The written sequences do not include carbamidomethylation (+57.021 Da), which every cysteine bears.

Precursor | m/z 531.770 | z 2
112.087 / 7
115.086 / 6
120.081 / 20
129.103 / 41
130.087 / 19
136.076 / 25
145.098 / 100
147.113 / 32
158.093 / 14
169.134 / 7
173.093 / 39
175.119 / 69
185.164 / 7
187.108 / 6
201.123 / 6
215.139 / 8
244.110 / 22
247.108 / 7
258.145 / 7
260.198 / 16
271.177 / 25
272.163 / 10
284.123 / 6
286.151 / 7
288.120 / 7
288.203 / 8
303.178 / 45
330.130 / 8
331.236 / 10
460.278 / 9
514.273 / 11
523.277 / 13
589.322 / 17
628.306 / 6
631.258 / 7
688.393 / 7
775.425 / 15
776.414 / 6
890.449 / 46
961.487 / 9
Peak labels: 129.103 = y1-H2O, 130.087 = y1-NH3, 145.098 = a2, 147.113 = y1, 173.093 = b2, 187.108 = SV internal, 260.198 = y2, 288.120 = b3, 330.130 = EEA internal, 331.236 = y3, 460.278 = y4, 589.322 = y5, 688.393 = y6, 775.425 = y7, 890.449 = y8, 961.487 = y9
Peptide call: TADSVEEALK
Conf.: 99%
PTMs: none
Monoisotopic mass: 1061.5241 Da
Matched intensity: 52%
Cleavages seen: 9 of 9
Protein match: RRM domain-containing protein (A0A8R2ANX3)
Protein positions: 700-709
Species: Bombyx mori
Precursor neutral mass: 1061.525 Da

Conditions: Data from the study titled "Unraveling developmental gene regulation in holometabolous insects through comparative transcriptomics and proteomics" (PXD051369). organism=Bombyx mori. Experimental condition: material: whole animal; time: pupa, day 3 post-pupation; stage: pupa. Proteins were digested with trypsin. Fragment spectra were generated by HCD and measured on Orbitrap Exploris 480.